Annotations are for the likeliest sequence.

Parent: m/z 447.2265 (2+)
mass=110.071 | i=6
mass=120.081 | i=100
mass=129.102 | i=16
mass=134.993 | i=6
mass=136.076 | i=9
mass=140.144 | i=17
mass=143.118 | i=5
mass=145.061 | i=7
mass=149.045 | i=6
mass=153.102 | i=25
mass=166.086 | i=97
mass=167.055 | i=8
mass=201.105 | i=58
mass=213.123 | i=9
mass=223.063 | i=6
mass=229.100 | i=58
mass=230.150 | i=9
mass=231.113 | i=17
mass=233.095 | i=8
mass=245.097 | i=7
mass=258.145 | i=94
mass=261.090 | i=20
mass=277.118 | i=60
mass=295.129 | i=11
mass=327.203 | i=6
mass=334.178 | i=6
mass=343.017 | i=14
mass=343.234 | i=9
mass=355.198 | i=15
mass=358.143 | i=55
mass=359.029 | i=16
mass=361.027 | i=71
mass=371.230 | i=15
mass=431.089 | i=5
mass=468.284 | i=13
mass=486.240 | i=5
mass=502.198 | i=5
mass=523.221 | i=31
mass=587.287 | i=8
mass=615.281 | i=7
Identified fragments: y1 +F at 166.086, y2 +E at 295.129, y4 +PM at 523.221, b2 +SG at 145.061, b3 +I at 258.145, b4 +I at 371.230, b5 +P at 468.284, y2-H2O at 277.118, a3 at 230.150, a4 at 343.234, internal-PM-CO at 201.105, internal-PM at 229.100, internal-ME-CO at 233.095, internal-ME at 261.090, internal-PME at 358.143, immonium F at 120.081
Candidates:
1. SGIIPMEF: 99%
Chemical formula: C41H64N8O12S; Theoretical neutral mass: 892.4364 Da; Mass error: +2.2 ppm; Explained intensity: 68%; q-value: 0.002; Protein match: ATP-citrate synthase (ACLY, P53396); Measured neutral mass: 892.438 Da; Order taken from the database: S1-G2

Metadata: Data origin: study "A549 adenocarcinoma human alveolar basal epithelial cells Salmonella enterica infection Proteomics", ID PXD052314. Species in the dataset: Escherichia coli and Homo sapiens. Sample details: strain: A549; material: cells. These are peptides measured without any protease digest. Precursors were fragmented using HCD; instrument: Orbitrap Exploris 480.